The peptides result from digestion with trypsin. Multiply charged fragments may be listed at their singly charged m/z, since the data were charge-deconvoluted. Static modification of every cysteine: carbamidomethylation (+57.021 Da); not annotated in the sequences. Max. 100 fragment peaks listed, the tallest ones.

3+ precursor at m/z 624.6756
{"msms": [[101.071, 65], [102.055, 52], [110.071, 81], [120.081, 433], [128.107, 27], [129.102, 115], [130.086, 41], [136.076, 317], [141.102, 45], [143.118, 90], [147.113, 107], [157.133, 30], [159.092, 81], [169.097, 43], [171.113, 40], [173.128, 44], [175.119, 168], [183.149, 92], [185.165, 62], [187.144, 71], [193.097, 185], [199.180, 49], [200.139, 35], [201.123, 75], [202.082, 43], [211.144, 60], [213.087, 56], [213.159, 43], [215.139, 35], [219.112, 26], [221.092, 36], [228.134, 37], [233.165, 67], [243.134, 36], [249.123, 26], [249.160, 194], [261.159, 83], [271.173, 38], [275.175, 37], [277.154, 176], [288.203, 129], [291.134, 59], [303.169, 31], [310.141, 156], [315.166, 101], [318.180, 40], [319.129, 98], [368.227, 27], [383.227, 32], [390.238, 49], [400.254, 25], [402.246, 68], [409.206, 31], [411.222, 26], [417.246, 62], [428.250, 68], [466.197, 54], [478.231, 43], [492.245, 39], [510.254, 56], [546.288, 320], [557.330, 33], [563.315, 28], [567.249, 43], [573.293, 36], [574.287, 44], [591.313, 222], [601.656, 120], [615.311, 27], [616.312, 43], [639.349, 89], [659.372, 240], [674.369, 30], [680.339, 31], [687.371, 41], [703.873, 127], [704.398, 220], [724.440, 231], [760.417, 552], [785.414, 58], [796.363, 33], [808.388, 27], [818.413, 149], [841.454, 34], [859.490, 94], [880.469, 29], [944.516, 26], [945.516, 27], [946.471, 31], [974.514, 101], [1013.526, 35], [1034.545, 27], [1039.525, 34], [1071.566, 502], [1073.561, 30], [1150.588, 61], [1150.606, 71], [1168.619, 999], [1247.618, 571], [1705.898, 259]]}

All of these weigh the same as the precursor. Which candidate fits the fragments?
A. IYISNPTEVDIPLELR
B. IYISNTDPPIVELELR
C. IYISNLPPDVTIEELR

IYISNLPPDVTIEELR, listed as C.

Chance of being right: 99%
Peak identities:
175.119	y(1)
288.203	y(2)
417.246	y(3)
546.288	y(4)
659.372	y(5)
760.417	y(6)
859.490	y(7)
974.514	y(8)
1071.566	y(9)
1168.619	y(10)
277.154	b(2)
390.238	b(3)
591.313	b(5)
704.398	b(6)
1013.526	b(9)
271.173	y(2)-NH3
1150.606	y(10)-H2O
574.287	b(5)-NH3
687.371	b(6)-NH3
249.160	a(2)
563.315	a(5)
173.128	internal IS-CO
183.149	internal LP-CO
187.144	internal TI-CO
200.139	internal NL-CO
201.123	internal IS
202.082	internal SN
211.144	internal LP
213.087	internal PD
215.139	internal TI
228.134	internal NL
243.134	internal IE
310.141	internal PPD
315.166	internal ISN
409.206	internal PPDV
428.250	internal ISNL
478.231	internal YISN
510.254	internal PPDVT
102.055	Imm-E
136.076	Imm-Y